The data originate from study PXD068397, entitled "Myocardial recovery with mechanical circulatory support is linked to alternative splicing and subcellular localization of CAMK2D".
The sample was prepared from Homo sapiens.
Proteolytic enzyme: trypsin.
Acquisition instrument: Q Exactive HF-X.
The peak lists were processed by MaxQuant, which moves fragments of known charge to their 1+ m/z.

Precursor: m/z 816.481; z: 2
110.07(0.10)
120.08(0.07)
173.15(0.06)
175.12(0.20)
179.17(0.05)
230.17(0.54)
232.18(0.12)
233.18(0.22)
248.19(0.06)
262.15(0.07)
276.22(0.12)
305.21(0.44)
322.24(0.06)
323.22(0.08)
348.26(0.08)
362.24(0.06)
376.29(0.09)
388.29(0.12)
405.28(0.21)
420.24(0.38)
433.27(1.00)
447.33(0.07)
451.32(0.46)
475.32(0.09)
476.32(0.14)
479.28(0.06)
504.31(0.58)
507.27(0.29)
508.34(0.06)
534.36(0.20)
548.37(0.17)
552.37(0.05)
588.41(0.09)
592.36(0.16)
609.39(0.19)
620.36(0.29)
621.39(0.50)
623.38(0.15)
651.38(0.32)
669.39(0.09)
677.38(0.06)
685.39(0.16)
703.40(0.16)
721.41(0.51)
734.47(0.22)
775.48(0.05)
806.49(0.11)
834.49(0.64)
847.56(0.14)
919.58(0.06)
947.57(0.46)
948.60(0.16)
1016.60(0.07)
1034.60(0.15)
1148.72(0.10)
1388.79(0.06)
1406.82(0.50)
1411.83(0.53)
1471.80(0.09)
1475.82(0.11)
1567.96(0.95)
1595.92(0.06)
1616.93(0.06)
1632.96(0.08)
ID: [TMTpro]-DSITLISM[Oxidation]K[TMTpro]
Assignment confidence: 0.99
Close rivals: none found
Calculated monoisotopic mass: 1630.9461 Da; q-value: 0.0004; Measured neutral mass: 1630.947 Da; Residues whose order the peaks leave open: none
Fragment matches:
451.32  y1
685.39  y3
420.24  b1
507.27  b2
620.36  b3
721.41  b4
834.49  b5
947.57  b6
1034.60  b7
534.36  y2-CH4SO
621.39  y3-CH4SO
734.47  y4-CH4SO
847.56  y5-CH4SO
1148.72  y8-CH4SO
703.40  b4-H2O
1016.60  b7-H2O
479.28  a2
592.36  a3
806.49  a5
919.58  a6
305.21  tag ion